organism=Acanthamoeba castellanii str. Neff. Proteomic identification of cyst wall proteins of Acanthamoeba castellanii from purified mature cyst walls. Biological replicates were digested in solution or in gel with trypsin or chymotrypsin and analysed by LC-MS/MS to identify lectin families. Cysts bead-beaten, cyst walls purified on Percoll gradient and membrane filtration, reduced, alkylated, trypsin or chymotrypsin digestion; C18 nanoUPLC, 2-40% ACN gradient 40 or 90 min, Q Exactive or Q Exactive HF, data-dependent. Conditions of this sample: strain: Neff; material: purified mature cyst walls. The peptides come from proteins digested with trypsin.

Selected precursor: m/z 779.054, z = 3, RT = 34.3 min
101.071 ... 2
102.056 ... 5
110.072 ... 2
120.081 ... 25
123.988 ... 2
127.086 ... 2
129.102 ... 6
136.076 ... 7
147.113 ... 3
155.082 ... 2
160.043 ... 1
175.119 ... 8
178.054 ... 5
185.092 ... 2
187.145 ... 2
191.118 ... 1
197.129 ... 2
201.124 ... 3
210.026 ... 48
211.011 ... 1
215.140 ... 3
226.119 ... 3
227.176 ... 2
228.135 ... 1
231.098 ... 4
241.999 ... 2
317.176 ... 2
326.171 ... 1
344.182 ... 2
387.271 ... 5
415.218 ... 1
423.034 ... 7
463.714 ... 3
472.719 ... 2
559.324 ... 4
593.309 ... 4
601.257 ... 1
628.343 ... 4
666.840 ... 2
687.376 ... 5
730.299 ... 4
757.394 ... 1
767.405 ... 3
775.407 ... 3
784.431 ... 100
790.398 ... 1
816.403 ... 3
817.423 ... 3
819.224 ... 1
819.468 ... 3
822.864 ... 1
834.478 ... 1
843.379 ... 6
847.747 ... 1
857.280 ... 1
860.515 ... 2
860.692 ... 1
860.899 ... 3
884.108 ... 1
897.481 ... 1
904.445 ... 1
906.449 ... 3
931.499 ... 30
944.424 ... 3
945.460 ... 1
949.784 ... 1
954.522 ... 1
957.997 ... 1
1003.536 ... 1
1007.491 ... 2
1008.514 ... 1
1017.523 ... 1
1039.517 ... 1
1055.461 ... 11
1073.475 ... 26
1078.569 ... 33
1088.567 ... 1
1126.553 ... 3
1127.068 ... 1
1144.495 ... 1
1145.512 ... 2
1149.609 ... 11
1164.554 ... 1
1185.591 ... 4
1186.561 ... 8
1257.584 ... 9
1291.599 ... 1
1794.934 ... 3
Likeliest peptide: NDKDQEITELAFFPQGDVLR
How sure: confident
Modifications: none
Theoretical neutral mass: 2334.1492 Da
Matched intensity: 65%
Cleavages seen: 13 of 19
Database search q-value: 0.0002
From protein: glutamate--tRNA ligase (ACA1_132360, L8GWR8)
Protein positions: 37-56
Organism: Acanthamoeba castellanii
Observed mass: 2334.140 Da
Ion assignments: 784.431 [y7+], 1078.569 [y9+], 931.499 [y8+], 1073.475 [b9+], 120.081 [F immonium], 1055.461 [b9-H2O+], 1149.609 [y10+], 1257.584 [b11+], 1186.561 [b10+], 175.119 [y1+], 843.379 [b7+], 687.376 [y6+], 387.271 [y3+], 102.056 [E immonium], 559.324 [y5+], 231.098 [int(TE)], 730.299 [b6+], 215.140 [int(IT)], 463.714 [b8-H2O++], 767.405 [y7-NH3+], 226.119 [int(PQ)], 944.424 [b8+], 344.182 [int(EIT)], 197.129 [int(IT-H2O)], 187.145 [int(IT-CO)], 101.071 [Q immonium], 472.719 [b8++], 601.257 [b5+], 415.218 [int(TELA)], 326.171 [int(EIT-H2O)]